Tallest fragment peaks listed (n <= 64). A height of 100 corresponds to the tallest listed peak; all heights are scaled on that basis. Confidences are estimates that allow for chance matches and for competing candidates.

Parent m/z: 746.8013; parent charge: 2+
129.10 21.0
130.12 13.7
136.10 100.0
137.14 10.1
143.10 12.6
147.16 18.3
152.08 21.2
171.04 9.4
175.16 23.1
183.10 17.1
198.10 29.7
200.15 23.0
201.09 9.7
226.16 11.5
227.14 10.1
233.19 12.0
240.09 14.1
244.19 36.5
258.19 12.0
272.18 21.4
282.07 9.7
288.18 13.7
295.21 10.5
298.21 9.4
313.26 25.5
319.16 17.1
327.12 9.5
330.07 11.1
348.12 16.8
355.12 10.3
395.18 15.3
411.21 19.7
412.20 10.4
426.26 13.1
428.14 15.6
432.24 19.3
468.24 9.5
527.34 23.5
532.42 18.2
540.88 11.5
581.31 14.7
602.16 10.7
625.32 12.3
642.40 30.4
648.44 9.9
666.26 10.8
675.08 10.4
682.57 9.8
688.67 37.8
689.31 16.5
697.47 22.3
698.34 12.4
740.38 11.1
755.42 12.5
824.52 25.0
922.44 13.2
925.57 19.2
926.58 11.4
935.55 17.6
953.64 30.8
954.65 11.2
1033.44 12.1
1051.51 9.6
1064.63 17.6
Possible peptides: {"GSAQES(ph)LDTIS(ph)PK": "95%"}
Modified residues: phosphorylation on S6 and phosphorylation on S11
Chemical formula: C55H95N15O29P2
Calculated mass: 1491.5895 Da
Precursor mass error: -1.0 ppm
Share of listed intensity explained: 28%
From protein: Microtubule-associated protein 2 (Map2, P20357)
Protein's organism: Mus musculus
Fragment annotation:
129.10 21.0 = y1-H2O
130.12 13.7 = unknown
136.10 100.0 = unknown
137.14 10.1 = unknown
143.10 12.6 = unknown
147.16 18.3 = y1
152.08 21.2 = unknown
171.04 9.4 = unknown
175.16 23.1 = unknown
183.10 17.1 = unknown
198.10 29.7 = b3-H2O
200.15 23.0 = unknown
201.09 9.7 = unknown
226.16 11.5 = y2-H2O
227.14 10.1 = unknown
233.19 12.0 = unknown
240.09 14.1 = unknown
244.19 36.5 = y2
258.19 12.0 = unknown
272.18 21.4 = unknown
282.07 9.7 = unknown
288.18 13.7 = unknown
295.21 10.5 = unknown
298.21 9.4 = unknown
313.26 25.5 = y3-H3PO4
319.16 17.1 = unknown
327.12 9.5 = b4-NH3
330.07 11.1 = unknown
348.12 16.8 = unknown
355.12 10.3 = unknown
395.18 15.3 = unknown
411.21 19.7 = y3
412.20 10.4 = unknown
426.26 13.1 = y4-H3PO4
428.14 15.6 = unknown
432.24 19.3 = unknown
468.24 9.5 = unknown
527.34 23.5 = y5-H3PO4
532.42 18.2 = unknown
540.88 11.5 = unknown
581.31 14.7 = unknown
602.16 10.7 = unknown
625.32 12.3 = y5
642.40 30.4 = y6-H3PO4
648.44 9.9 = unknown
666.26 10.8 = unknown
675.08 10.4 = y11++
682.57 9.8 = unknown
688.67 37.8 = unknown
689.31 16.5 = unknown
697.47 22.3 = unknown
698.34 12.4 = unknown
740.38 11.1 = y6
755.42 12.5 = y7-H3PO4
824.52 25.0 = unknown
922.44 13.2 = y8-H3PO4
925.57 19.2 = unknown
926.58 11.4 = unknown
935.55 17.6 = unknown
953.64 30.8 = unknown
954.65 11.2 = unknown
1033.44 12.1 = unknown
1051.51 9.6 = y9-H3PO4
1064.63 17.6 = unknown

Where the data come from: Sample organism: Mus musculus. MS instrument: Orbitrap Fusion Lumos. Expect fragment mass errors of up to 0.5 m/z.